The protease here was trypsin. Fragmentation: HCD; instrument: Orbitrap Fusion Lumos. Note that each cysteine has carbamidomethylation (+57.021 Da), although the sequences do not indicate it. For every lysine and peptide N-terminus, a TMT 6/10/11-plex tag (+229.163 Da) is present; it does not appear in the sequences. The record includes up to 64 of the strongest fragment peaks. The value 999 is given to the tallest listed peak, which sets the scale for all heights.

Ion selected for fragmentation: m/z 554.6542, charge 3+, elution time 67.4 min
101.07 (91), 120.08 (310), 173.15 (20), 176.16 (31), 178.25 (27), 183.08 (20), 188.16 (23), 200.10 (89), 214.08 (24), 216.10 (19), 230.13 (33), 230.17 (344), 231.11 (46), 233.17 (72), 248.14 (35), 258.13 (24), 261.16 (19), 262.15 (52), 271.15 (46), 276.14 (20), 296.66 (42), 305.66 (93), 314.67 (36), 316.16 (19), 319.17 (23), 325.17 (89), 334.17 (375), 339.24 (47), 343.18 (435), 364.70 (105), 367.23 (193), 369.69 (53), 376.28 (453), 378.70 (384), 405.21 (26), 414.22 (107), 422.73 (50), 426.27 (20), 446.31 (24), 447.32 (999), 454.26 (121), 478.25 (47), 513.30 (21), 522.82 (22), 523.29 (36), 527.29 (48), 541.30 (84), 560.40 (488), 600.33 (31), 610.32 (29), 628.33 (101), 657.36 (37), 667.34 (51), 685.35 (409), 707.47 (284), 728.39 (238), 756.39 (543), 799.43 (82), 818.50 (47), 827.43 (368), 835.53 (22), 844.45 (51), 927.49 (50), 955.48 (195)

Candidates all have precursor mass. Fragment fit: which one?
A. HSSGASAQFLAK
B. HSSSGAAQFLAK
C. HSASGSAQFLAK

Answer B: HSSSGAAQFLAK.

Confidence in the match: 99%
Fragment matches:
immonium Q: 101.07
immonium F: 120.08
int(AQ): 200.10
int(SGA): 216.10
intact tag: 230.17
int(FL-CO): 233.17
int(QF-CO): 248.14
int(FL): 261.16
b3-H2O++: 262.15
b3++: 271.15
int(QF): 276.14
b4-H2O++: 305.66
b4++: 314.67
b5-H2O++: 334.17
a1: 339.24
b5++: 343.18
b1: 367.23
b6-H2O++: 369.69
y1: 376.28
b6++: 378.70
b7-H2O++: 405.21
b7++: 414.22
a2: 426.27
y2: 447.32
b2: 454.26
b8++: 478.25
a3: 513.30
b3-H2O: 523.29
b3: 541.30
y3: 560.40
a4: 600.33
b4-H2O: 610.32
b4: 628.33
a5: 657.36
b5-H2O: 667.34
b5: 685.35
y4: 707.47
a6: 728.39
b6: 756.39
a7: 799.43
y5-NH3: 818.50
b7: 827.43
y5: 835.53
a8: 927.49
b8: 955.48